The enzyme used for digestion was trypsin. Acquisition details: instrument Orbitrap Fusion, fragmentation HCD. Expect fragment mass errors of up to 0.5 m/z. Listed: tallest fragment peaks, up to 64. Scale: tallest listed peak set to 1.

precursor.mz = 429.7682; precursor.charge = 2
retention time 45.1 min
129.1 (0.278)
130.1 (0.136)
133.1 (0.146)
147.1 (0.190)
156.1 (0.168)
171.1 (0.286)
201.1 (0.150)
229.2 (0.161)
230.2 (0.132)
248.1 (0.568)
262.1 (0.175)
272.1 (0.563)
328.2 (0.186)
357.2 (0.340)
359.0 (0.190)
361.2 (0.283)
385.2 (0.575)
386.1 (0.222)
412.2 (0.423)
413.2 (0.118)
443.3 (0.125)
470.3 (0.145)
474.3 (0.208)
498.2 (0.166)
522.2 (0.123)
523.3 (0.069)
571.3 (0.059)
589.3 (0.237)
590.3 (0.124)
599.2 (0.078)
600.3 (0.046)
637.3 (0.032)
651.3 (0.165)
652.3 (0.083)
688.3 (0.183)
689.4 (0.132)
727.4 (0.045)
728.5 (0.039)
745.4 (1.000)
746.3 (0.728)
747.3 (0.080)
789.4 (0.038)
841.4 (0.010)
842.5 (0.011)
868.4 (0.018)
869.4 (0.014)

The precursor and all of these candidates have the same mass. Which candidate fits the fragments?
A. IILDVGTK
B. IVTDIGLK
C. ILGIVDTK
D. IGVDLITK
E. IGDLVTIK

Answer: D

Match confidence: high
Explained peaks:
147.1 y1
248.1 y2
361.2 y3
474.3 y4
589.3 y5
688.3 y6
745.4 y7
171.1 b2
385.2 b4
498.2 b5
129.1 y1-H2O
571.3 y5-H2O
727.4 y7-H2O